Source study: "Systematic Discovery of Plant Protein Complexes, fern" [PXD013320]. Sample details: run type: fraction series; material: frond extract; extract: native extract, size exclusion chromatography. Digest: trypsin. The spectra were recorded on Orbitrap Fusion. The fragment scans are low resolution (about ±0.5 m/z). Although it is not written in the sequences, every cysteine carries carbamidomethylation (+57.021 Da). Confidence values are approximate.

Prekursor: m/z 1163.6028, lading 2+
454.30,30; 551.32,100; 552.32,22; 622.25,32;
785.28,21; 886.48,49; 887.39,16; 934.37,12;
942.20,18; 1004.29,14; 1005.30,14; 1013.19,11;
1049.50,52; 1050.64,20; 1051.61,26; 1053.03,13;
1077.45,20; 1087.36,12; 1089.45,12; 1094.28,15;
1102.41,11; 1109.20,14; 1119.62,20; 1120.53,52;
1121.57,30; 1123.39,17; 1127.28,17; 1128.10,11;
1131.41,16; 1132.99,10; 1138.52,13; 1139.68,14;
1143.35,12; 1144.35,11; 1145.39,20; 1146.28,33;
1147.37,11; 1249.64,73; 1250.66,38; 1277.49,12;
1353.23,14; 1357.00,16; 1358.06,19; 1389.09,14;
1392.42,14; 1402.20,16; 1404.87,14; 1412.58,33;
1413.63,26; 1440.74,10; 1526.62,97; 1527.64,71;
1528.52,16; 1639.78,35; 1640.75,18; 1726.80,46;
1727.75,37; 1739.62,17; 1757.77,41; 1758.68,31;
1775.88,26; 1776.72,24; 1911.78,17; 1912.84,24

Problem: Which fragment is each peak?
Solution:
y4	454.30
y5	551.32
y5+i	552.32
y6	622.25
y7	785.28
y8	886.48
y8+i	887.39
y18²⁺	1013.19
y9	1049.50
y9+i	1050.64
b10	1077.45
y10	1120.53
y10+i	1121.57
y11	1249.64
y11+i	1250.66
b12	1277.49
y12	1412.58
y12+i	1413.63
b13	1440.74
y13	1526.62
y13+i	1527.64
y14	1639.78
y14+i	1640.75
y15	1726.80
y15+i	1727.75
b16-H2O	1757.77
b16-H2O+i	1758.68
b16	1775.88
b16+i	1776.72
y17	1911.78
y17+i	1912.84

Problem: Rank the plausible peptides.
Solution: LSTLGQSINYEAYTYAPPPIK
Confidence in the match: very strong, 99%
Other contenders: none found

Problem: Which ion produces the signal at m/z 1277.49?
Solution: That's b12 at m/z 1277.49, in other words the first 12 residues (LSTLGQSINYEA), charge 1+.